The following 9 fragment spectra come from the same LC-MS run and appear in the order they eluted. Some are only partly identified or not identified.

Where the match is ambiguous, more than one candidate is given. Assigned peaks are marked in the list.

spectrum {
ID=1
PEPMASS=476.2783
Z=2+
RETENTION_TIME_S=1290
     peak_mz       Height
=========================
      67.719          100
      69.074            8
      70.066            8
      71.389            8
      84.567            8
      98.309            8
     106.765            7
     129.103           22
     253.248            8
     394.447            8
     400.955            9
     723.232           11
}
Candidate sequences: unassigned

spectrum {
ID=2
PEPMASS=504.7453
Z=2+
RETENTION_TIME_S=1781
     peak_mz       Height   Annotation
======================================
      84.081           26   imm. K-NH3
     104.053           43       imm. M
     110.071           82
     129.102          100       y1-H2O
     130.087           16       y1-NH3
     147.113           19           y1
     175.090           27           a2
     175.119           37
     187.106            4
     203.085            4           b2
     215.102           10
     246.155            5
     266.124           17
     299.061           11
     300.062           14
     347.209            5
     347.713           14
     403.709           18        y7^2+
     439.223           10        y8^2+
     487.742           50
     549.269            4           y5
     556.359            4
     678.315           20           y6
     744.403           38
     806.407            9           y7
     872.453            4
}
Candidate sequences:
  MAKEAMAEK, 0.95

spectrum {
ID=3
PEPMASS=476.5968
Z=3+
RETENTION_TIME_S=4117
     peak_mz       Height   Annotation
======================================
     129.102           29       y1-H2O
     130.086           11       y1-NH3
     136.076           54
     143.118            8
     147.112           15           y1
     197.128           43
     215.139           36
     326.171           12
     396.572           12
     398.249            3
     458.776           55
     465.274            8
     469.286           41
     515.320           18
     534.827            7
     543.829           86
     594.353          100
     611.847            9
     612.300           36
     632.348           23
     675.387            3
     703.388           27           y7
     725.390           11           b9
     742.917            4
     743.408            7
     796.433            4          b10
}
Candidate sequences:
  GGGGAIVNVASTSPLK, 0.50
  RTPEQIAAEQRK with an M+1 precursor, 0.25
Different peptides fit this precursor.

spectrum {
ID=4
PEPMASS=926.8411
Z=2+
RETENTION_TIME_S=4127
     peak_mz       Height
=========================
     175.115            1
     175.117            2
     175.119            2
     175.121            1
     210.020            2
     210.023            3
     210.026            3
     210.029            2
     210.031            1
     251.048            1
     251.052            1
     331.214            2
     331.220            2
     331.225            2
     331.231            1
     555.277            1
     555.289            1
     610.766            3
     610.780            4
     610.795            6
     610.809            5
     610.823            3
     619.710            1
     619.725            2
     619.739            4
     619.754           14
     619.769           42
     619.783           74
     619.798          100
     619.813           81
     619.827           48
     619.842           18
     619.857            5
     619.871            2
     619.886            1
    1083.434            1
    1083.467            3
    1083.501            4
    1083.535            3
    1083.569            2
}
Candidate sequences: no reliable match

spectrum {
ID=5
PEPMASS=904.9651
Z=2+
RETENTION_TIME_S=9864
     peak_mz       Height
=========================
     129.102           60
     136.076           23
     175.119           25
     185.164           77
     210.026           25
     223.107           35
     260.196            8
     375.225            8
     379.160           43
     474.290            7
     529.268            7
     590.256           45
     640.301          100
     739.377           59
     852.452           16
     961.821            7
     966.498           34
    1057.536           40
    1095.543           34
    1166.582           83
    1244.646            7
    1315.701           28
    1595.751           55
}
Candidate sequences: unknown

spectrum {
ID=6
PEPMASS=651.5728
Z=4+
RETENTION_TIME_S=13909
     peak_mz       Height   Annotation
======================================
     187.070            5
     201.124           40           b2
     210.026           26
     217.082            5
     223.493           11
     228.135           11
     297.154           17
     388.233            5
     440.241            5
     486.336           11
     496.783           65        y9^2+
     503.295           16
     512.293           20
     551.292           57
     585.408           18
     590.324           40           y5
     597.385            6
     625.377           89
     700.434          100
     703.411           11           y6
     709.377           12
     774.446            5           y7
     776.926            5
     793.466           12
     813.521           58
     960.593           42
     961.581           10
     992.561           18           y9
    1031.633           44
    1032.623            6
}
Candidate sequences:
  SLAVC(+57.02)M(+15.99)HDGPVEADIAFAIRASEK, 0.60
Apparently also in the isolation window: ARGVQLPAQAFLDVVVLR, 3+, precursor 651.39. Ions: b5 512.29, y5 585.41, b6 625.38, y6 700.43, b8 793.47, y7 813.52, y8 960.59, y9 1031.63

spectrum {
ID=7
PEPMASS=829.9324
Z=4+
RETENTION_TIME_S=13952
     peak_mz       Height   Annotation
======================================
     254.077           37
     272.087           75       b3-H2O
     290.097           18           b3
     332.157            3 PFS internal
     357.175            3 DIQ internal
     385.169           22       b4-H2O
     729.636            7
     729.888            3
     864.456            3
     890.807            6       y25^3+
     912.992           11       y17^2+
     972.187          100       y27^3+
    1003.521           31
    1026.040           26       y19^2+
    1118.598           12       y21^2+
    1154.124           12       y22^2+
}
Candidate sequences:
  DSSIPFSYLAGKPEPVGYSHDIQLAVVDALK, 0.90

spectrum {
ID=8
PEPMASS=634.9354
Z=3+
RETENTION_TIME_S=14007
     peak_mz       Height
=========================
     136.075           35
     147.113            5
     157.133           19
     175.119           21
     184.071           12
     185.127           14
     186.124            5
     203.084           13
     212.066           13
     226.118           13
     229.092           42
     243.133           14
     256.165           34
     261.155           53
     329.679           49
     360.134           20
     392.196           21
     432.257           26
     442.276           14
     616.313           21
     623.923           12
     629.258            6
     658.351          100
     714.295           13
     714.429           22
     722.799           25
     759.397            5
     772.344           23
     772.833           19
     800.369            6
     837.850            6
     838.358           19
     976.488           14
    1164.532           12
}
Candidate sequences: unknown

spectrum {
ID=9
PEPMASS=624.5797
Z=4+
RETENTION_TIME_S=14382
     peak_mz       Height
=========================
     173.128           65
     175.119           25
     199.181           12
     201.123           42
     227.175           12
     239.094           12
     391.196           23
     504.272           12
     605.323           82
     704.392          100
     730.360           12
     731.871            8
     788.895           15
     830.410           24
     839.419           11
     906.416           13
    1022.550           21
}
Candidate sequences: unknown

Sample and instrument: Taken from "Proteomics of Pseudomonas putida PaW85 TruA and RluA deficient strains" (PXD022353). The sample is from Pseudomonas putida KT2440. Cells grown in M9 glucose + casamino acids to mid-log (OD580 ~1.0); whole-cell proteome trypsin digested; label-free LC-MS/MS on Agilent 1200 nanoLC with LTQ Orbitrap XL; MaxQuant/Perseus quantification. Sample conditions: strain: PaW85 (KT2440 isogenic); material: whole cells; genotype: rluA deletion; medium: M9 glucose + casamino acids; time: mid-log phase. The digest was prepared with trypsin. The mass spectrometer was LTQ Orbitrap XL.